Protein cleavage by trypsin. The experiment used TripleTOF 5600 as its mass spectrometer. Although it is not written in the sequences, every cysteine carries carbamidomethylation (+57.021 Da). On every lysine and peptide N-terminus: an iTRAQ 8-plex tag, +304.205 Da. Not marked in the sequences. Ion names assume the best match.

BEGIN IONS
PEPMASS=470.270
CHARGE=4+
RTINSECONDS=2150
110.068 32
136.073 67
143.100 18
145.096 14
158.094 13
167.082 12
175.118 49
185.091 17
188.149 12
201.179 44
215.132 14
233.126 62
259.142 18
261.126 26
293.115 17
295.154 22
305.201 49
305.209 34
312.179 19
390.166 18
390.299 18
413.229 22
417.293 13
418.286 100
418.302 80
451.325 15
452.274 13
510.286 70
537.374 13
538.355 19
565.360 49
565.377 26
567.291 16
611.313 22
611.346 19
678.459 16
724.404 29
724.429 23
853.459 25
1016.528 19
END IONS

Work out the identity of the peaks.
mz,ion
136.07,immonium Y
158.09,y1-17
175.12,y1
261.13,internal-PY
293.12,internal-YE
295.15,y2-17
312.18,y2
390.17,internal-PYE
390.30,a1
413.23,y3
418.30,b1
510.29,y4
537.37,a2
565.36,b2
678.46,b3
724.40,y6
853.46,y7
1016.53,y8

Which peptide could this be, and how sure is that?
- LFLSPYELTPTHR | high, 99%